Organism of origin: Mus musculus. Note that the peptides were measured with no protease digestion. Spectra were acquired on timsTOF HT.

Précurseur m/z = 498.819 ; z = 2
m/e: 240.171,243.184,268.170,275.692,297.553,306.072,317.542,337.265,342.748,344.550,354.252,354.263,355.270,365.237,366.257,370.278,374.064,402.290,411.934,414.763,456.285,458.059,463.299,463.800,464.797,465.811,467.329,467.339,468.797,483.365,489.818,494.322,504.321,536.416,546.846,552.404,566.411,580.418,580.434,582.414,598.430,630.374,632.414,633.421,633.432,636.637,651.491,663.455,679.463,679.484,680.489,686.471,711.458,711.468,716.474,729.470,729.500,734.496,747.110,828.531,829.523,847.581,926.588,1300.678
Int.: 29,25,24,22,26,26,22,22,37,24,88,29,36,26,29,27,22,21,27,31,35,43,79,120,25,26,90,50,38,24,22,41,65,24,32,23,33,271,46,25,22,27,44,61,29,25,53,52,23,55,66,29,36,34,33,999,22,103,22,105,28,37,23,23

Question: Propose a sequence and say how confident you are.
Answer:
  APVPKKLLM | very high, 99%

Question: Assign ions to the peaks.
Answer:
504.321	y4
632.414	y5 +K
729.470	y6 +P
365.237	y6²⁺
828.531	y7 +V
463.299	y8²⁺ +P
268.170	b3 +APV
734.496	b7
847.581	b8 +L
716.474	b7-H2O
240.171	a3
489.818	precursor-H2O²⁺
354.252	PKK internal
355.270	KLL internal
483.365	KKLL internal
580.418	PKKLL internal
663.455	PVPKKL internal

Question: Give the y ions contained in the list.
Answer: y4, y5, y6, y7 and y8.

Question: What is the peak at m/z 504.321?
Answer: The annotation at m/z 504.321 is y4, which stands for the last 4 residues (KLLM), charge 1+.